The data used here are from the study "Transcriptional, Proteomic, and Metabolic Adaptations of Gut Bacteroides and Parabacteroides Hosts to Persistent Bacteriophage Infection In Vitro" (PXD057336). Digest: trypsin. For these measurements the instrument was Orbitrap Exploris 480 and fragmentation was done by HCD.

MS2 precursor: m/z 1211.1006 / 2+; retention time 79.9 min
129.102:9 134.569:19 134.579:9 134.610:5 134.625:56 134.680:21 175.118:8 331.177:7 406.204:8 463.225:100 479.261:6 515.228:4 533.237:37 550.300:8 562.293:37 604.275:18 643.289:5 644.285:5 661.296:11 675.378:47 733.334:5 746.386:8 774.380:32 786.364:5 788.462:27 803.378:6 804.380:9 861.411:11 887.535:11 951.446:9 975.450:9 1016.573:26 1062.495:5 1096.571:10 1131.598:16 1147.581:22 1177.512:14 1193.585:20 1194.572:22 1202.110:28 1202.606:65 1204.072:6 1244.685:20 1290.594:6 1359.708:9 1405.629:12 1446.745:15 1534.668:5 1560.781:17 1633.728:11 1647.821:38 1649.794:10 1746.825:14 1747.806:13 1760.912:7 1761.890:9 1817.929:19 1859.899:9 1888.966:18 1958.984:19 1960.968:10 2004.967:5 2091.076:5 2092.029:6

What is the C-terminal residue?
R (arginine).

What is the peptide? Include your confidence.
KAMSDAGLSNSDIDEVILVGGSSR
Match probability: 0.99

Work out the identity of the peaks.
175.118 = y1; 406.204 = y4; 463.225 = y5; 562.293 = y6; 675.378 = y7; 788.462 = y8; 887.535 = y9; 1016.573 = y10; 1131.598 = y11; 1244.685 = y12; 1359.708 = y13; 1446.745 = y14; 1560.781 = y15; 1647.821 = y16; 1760.912 = y17; 1817.929 = y18; 1888.966 = y19; 331.177 = b3; 533.237 = b5; 604.275 = b6; 661.296 = b7; 774.380 = b8; 861.411 = b9; 975.450 = b10; 1062.495 = b11; 1177.512 = b12; 1290.594 = b13; 1405.629 = b14; 1534.668 = b15; 1633.728 = b16; 1746.825 = b17; 1859.899 = b18; 1958.984 = b19; 515.228 = b5-H2O; 643.289 = b7-H2O; 746.386 = a8